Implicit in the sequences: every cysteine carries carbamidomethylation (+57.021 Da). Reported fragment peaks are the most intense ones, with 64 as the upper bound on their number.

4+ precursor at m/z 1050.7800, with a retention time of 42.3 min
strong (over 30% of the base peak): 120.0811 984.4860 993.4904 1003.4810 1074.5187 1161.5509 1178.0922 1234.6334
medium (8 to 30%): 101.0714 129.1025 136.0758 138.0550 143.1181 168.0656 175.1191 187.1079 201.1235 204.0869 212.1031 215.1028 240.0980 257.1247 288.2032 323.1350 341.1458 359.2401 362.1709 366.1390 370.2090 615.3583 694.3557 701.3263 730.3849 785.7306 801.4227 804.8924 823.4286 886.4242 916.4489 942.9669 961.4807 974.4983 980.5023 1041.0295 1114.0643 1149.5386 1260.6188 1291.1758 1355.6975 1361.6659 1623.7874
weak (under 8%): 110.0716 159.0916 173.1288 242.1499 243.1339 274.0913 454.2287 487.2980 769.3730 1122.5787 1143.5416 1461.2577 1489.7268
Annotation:
mz,ion
175.12,y1 +R
288.20,y2 +L
359.24,y3 +A
487.30,y4 +Q
615.36,y5 +Q
730.38,y6 +D
801.42,y7 +A
916.45,y8 +D
1003.48,y9 +S
1074.52,y10 +A
1161.55,y11 +S
1260.62,y12 +V
1361.67,y13 +T
1489.73,y14 +Q
769.37,b11^2
804.89,b12^2 +A
886.42,b13^2 +Y
942.97,b14^2 +L
993.49,b15^2 +T
1114.06,b17^2 +IQ
1178.09,b18^2 +Q
785.73,b18^3
1234.63,b19^2 +L
823.43,b19^3
1291.18,b20^2 +L
1355.70,b21^2 +E
980.50,b23^3 +QT
1143.54,y11-H2O
984.49,b15-H2O^2
1041.03,b16-H2O^2
1461.26,b23-H2O^2
173.13,internal-TV-CO
187.11,internal-VS
201.12,internal-TV
242.15,internal-IQ
243.13,internal-LE
257.12,internal-QQ
370.21,internal-IQQ
101.07,imm. Q
110.07,imm. H
120.08,imm. F
136.08,imm. Y
159.09,imm. W
Rank 1: YIFHNFMERLWAYLTIQQLLEQTVSASDADQQALR with an M+1 precursor, highly likely, 85%
PTMs: none
Formula: C190H288N50O56S
Share of listed intensity explained: 77%
Backbone bonds with an ion: 23 of 34
Protein: Inter-alpha-trypsin inhibitor heavy chain H4 (ITIH4, Q14624)
Position in protein: 538-572
Protein's organism: Homo sapiens
Measured neutral mass: 4199.091 Da (M+1 peak)

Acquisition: organism=Homo sapiens. Sample details: material: blood plasma; clinical group: obesity; extract: undepleted plasma digest. Proteins were digested with trypsin. Acquired with HCD fragmentation.